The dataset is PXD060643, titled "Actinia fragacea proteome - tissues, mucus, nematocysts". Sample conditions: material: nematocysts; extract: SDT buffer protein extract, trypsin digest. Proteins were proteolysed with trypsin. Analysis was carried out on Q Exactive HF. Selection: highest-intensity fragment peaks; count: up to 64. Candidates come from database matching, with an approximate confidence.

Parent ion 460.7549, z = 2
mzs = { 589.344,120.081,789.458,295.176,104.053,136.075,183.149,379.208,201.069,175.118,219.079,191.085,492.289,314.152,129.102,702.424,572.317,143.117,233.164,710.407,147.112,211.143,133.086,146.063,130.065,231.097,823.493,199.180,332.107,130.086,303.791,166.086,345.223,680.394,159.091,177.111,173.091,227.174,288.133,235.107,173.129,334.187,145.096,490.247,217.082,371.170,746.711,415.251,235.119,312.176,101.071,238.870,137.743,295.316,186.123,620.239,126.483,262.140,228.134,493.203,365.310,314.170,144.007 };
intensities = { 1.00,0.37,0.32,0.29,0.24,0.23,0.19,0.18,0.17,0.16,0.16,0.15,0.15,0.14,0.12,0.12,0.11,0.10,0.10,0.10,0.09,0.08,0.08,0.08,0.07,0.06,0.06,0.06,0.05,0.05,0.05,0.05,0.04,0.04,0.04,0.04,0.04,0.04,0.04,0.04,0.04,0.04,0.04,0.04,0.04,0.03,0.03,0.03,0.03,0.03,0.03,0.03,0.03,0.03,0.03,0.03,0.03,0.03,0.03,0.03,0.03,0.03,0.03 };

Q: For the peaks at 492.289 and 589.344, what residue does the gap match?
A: The spacing comes out at 97.055. That corresponds to proline (P), residue mass 97.053.

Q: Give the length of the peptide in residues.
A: 8 amino acid residues.

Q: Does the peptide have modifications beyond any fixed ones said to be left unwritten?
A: Modifications to report: none.

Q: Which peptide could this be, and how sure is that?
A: MSLPIGFR
Est. probability: 0.99

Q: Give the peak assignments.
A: {"589.344": "y5", "120.081": "immonium F", "789.458": "y7", "295.176": "y5++", "104.053": "immonium M", "183.149": "internal-LP-CO", "379.208": "y3", "201.069": "b2-H2O", "175.118": "y1", "219.079": "b2", "191.085": "a2", "492.289": "y4", "314.152": "b3-H2O", "702.424": "y6", "572.317": "y5-NH3", "211.143": "internal-LP"}